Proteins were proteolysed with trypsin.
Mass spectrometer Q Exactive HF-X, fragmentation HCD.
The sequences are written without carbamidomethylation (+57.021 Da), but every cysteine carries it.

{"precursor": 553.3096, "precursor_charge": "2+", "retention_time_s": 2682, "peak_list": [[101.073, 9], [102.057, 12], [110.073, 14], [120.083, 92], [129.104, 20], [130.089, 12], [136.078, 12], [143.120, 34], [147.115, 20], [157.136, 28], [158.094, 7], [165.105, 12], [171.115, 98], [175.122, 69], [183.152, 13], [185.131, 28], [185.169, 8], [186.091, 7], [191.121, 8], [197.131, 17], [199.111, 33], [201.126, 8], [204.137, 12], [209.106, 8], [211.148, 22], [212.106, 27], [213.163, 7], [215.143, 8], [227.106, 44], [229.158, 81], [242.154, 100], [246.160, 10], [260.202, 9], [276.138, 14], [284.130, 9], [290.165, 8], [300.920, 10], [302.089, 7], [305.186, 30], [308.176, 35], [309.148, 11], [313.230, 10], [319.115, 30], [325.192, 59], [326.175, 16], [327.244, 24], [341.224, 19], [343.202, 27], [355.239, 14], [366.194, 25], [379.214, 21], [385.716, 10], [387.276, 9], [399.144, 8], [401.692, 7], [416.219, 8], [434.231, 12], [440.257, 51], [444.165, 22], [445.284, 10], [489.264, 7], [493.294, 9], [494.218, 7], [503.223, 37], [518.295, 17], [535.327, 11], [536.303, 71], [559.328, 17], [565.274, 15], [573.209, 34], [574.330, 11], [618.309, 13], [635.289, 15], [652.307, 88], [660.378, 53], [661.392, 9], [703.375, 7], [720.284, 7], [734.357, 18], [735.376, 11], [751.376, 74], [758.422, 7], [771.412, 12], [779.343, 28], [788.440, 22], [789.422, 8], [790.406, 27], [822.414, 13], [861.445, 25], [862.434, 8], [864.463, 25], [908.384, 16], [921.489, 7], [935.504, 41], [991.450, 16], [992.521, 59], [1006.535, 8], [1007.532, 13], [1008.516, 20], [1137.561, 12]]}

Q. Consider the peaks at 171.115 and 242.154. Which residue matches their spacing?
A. The gap comes to 71.039. The residue that fits is alanine (A), residue mass 71.037.

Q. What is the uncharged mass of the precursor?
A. 1104.605 Da; that is (m/z − 1.00728) times 2.

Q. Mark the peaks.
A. y1 = 147.115; y2 = 204.137; y3 = 305.186; y4 = 434.231; y5 = 565.274; y6 = 652.307; y7 = 751.376; y8 = 864.463; y9 = 935.504; y10 = 992.521; b2 = 171.115; b3 = 242.154; b4 = 355.239; y1-H2O = 129.104; y1-NH3 = 130.089; y4-H2O = 416.219; y7-NH3 = 734.357; a2 = 143.120; a4 = 327.244; int(GALV) = 341.224; Imm-E = 102.057

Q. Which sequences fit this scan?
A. IGALVSMETGK (very strong)

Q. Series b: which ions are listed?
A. b2, b3 and b4.

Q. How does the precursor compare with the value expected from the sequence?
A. The theoretical value, m/z 553.2997, yields a relative error of +17.8 ppm.

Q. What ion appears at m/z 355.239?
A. The identity of the m/z 355.239 peak is b4: the first 4 residues (IGAL), charge 1+.

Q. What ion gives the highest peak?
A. m/z 242.154 is assigned as b3, that is, the first 3 residues (IGA), charge 1+.